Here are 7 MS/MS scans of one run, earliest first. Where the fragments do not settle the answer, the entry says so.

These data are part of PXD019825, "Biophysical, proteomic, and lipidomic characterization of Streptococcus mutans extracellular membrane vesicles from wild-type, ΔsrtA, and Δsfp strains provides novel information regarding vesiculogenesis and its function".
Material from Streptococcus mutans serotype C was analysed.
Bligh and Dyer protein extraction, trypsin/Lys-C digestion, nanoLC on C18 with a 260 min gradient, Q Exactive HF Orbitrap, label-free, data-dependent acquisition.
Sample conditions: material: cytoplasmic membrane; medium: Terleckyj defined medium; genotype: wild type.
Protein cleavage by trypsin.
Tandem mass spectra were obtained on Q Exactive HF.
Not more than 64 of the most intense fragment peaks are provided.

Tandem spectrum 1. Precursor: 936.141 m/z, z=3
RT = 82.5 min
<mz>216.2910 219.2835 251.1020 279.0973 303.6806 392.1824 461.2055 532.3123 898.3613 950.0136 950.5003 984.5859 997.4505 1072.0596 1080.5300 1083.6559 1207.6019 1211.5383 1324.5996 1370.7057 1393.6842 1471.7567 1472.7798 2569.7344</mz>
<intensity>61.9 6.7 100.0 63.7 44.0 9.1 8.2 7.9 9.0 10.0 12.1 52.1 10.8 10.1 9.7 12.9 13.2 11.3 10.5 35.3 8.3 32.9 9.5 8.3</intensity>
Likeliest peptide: DYISANGWVNTLTGDDVPKQVEAGKK with an M+1 precursor
Conf.: strong, 85%
Chemical formula: C123H193N33O42
Bond coverage: 7 of 25
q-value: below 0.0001
Protein: D-3-phosphoglycerate dehydrogenase (IGS65_000500, A0AAX1K2S6)
Species: Streptococcus mutans
Assignments: 532.3123 -> y5 | 984.5859 -> y9 | 1083.6559 -> y10 | 1471.7567 -> y14 | 950.0136 -> y18^2 | 1207.6019 -> y23^2 | 279.0973 -> b2 | 392.1824 -> b3 | 461.2055 -> b4-18 | 251.1020 -> a2

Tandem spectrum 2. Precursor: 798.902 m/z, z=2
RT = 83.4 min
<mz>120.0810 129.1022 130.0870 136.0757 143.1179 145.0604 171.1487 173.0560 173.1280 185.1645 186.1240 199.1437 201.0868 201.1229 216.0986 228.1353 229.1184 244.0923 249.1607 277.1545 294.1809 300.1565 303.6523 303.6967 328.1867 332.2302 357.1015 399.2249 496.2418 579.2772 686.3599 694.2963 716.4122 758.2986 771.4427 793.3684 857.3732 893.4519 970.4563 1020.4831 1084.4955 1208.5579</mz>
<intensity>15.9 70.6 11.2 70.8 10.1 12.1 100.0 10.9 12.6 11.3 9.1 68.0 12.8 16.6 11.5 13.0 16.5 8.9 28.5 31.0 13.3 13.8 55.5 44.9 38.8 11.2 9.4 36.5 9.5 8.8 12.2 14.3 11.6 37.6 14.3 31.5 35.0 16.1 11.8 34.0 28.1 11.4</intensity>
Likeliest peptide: VVEALNLVDM[Oxidation]SDFK with an M+1 precursor
Conf.: very strong, 99%
Chemical formula: C70H114N16O24S
Bond coverage: 9 of 13
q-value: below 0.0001
Protein: Energy-coupling factor transporter ATP-binding protein EcfA1 (ecfA1, Q8DRR9)
Species: Streptococcus mutans
Assignments: 294.1809 -> y2 | 496.2418 -> y4 | 758.2986 -> y6 | 857.3732 -> y7 | 970.4563 -> y8 | 1084.4955 -> y9 | 199.1437 -> b2 | 328.1867 -> b3 | 399.2249 -> b4 | 129.1022 -> y1-18 | 130.0870 -> y1-17 | 277.1545 -> y2-17 | 579.2772 -> y5-64 | 793.3684 -> y7-64 | 171.1487 -> a2 | 201.0868 -> int. EA | 201.1229 -> int. VE-28 | 228.1353 -> int. LN | 229.1184 -> int. VE | 300.1565 -> int. VEA | 120.0810 -> Imm-F

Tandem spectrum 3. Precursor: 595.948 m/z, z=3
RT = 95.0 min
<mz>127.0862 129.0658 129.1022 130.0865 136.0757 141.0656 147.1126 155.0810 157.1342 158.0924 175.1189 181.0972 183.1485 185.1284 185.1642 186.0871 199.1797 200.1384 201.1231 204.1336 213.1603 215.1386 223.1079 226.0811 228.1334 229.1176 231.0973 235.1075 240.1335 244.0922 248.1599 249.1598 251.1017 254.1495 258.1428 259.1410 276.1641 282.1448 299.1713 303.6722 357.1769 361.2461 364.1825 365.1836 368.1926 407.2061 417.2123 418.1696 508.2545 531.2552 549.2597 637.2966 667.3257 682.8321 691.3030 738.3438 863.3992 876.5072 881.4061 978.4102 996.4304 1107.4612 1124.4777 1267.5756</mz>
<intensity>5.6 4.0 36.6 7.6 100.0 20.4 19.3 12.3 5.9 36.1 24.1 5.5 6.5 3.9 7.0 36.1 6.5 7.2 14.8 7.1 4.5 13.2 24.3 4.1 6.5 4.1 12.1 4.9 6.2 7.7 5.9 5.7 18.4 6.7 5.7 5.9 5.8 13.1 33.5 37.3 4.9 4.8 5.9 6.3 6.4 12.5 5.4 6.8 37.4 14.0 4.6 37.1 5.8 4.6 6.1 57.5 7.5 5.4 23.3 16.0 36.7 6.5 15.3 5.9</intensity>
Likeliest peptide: NAISYLQDE[Methyl]TETMTR
Conf.: strong, 90%
Chemical formula: C74H120N20O29S
Bond coverage: 11 of 14
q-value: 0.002
Protein: Aldehyde-alcohol dehydrogenase (adhE, A0AAX1K2M4)
Species: Streptococcus mutans
Assignments: 175.1189 -> y1 | 276.1641 -> y2 | 407.2061 -> y3 | 508.2545 -> y4 | 637.2966 -> y5 | 738.3438 -> y6 | 881.4061 -> y7 | 996.4304 -> y8 | 1124.4777 -> y9 | 186.0871 -> b2 | 299.1713 -> b3 | 259.1410 -> y2-17 | 863.3992 -> y7-18 | 978.4102 -> y8-18 | 1107.4612 -> y9-17 | 282.1448 -> b3-17 | 368.1926 -> b4-18 | 531.2552 -> b5-18 | 158.0924 -> a2 | 157.1342 -> int. AI-28 | 185.1284 -> int. AI | 201.1231 -> int. IS | 223.1079 -> int. SY-28 | 231.0973 -> int. TE | 244.0922 -> int. QD | 251.1017 -> int. SY | 357.1769 -> int. LQD | 136.0757 -> Imm-Y

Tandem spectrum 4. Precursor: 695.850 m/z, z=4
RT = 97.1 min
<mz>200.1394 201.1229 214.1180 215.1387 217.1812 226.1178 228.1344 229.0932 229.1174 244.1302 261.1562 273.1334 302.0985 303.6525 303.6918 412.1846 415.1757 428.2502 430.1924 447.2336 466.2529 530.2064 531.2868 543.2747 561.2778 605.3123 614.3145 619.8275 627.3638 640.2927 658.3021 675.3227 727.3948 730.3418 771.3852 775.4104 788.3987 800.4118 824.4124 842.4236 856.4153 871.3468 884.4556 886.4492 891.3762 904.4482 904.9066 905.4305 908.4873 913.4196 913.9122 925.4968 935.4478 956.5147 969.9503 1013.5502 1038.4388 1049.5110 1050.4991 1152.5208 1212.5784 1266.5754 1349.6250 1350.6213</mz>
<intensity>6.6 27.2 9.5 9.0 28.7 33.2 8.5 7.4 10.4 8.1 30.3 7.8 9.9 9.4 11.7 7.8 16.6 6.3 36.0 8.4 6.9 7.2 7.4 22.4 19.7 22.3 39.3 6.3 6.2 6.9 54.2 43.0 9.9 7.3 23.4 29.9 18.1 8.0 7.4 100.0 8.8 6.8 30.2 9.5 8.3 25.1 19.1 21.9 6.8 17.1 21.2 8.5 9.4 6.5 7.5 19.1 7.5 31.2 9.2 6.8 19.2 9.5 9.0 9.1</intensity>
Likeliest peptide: ALKN[Deamidated]GEIDINSFQHYNFLNNWNK
Conf.: strong, 90%
Chemical formula: C126H182N34O38
Bond coverage: 14 of 22
Assignments: 261.1562 -> y2 | 447.2336 -> y3 | 561.2778 -> y4 | 675.3227 -> y5 | 788.3987 -> y6 | 1049.5110 -> y8 | 1212.5784 -> y9 | 1349.6250 -> y10 | 856.4153 -> y13^2 | 913.4196 -> y14^2 | 969.9503 -> y15^2 | 428.2502 -> b4 | 614.3145 -> b6 | 727.3948 -> b7 | 842.4236 -> b8 | 244.1302 -> y2-17 | 658.3021 -> y5-17 | 771.3852 -> y6-17 | 904.9066 -> y14-17^2 | 824.4124 -> b8-18 | 200.1394 -> int. IN-28 | 201.1229 -> int. ID-28 | 228.1344 -> int. IN | 229.0932 -> int. NN | 229.1174 -> int. ID | 302.0985 -> int. N[Deamidated]GE | 430.1924 -> int. KN[Deamidated]GE | 1350.6213 -> y10+i

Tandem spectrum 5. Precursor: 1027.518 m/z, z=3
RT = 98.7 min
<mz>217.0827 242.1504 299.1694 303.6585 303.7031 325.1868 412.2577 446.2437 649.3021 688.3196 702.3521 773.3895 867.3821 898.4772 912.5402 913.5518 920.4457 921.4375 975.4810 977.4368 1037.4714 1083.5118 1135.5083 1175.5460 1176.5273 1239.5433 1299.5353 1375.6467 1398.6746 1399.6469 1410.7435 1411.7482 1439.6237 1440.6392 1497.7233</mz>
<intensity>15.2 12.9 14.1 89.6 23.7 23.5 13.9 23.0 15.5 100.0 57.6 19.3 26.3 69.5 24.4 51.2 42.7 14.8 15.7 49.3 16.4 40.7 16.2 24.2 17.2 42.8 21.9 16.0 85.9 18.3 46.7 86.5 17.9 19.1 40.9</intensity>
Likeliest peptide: VGVKEAGAWPVQFGTITVSDGIAM[Oxidation]GTQGMR with an M+1 precursor
Conf.: weak, 60%
Assignments: 649.3021 -> y6 | 867.3821 -> y8 | 1037.4714 -> y10 | 1239.5433 -> y12 | 898.4772 -> b9 | 1175.5460 -> y12-64 | 920.4457 -> y18-18^2

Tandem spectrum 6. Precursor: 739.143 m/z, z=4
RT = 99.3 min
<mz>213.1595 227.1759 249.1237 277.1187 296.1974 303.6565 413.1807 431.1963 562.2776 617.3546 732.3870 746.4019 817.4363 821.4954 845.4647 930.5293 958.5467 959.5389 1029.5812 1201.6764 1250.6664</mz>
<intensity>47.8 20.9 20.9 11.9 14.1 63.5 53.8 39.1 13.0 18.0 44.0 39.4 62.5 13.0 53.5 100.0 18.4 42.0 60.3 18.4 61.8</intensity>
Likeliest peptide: VLEEMGLETIGTHGTTAALALLN[Deamidated]DQVKK
Conf.: weak, 60%
Assignments: 617.3546 -> y5 | 732.3870 -> y6 | 845.4647 -> y7 | 958.5467 -> y8 | 1029.5812 -> y9 | 213.1595 -> b2

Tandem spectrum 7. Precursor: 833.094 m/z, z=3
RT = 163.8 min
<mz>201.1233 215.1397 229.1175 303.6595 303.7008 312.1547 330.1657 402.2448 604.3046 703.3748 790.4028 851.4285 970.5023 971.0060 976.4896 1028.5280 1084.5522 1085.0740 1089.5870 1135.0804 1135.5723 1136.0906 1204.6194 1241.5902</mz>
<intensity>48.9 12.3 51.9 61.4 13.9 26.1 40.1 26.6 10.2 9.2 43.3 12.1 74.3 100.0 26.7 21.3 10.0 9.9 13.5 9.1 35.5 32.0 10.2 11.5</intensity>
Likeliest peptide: VETIDPLFTAIADLSVSVSDLNR, carrying a sodium ion in place of a proton (+21.982 Da) at an undetermined site
Conf.: weak, 40%
Assignments: 402.2448 -> y3 | 604.3046 -> y5 | 703.3748 -> y6 | 976.4896 -> y9 | 1089.5870 -> y10 | 1204.6194 -> y11 | 1084.5522 -> y20^2 | 1135.0804 -> y21^2 | 229.1175 -> b2 | 330.1657 -> b3 | 790.4028 -> b7 | 312.1547 -> b3-18 | 201.1233 -> a2 | 215.1397 -> int. TI